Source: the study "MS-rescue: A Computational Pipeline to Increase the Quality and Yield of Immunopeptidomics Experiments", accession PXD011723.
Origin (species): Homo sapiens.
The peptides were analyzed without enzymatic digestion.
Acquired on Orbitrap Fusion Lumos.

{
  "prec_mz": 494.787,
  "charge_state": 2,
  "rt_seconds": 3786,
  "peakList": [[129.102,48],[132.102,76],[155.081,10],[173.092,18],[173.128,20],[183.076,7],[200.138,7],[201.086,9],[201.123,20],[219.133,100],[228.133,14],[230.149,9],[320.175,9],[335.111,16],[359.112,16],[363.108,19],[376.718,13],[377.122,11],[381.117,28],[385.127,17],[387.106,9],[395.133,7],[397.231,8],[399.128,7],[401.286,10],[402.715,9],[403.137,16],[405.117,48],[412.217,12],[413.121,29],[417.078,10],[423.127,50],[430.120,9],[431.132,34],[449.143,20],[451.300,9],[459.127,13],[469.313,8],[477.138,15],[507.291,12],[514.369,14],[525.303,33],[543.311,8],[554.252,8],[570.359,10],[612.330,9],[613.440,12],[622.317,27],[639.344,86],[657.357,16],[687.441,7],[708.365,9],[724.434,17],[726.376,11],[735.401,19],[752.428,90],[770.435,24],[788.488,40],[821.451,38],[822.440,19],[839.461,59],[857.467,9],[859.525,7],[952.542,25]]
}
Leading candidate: EATKINLSL (prob. 0.99)
Elemental formula: C43H77N11O15
Calculated monoisotopic mass: 987.5601 Da
Matched intensity: 49%
Bonds covered: 7 of 8
Precursor neutral mass: 987.559 Da
Ion assignments: 132.102 y1 | 219.133 y2 | 687.441 y6 | 788.488 y7 | 859.525 y8 | 201.086 b2 | 543.311 b5 | 657.357 b6 | 770.435 b7 | 857.467 b8 | 201.123 y2-H2O | 183.076 b2-H2O | 412.217 b4-H2O | 525.303 b5-H2O | 639.344 b6-H2O | 320.175 b6-H2O²⁺ | 752.428 b7-H2O | 376.718 b7-H2O²⁺ | 839.461 b8-H2O | 173.092 a2 | 200.138 IN-CO internal | 228.133 IN internal | 230.149 TK internal | 469.313 KINL internal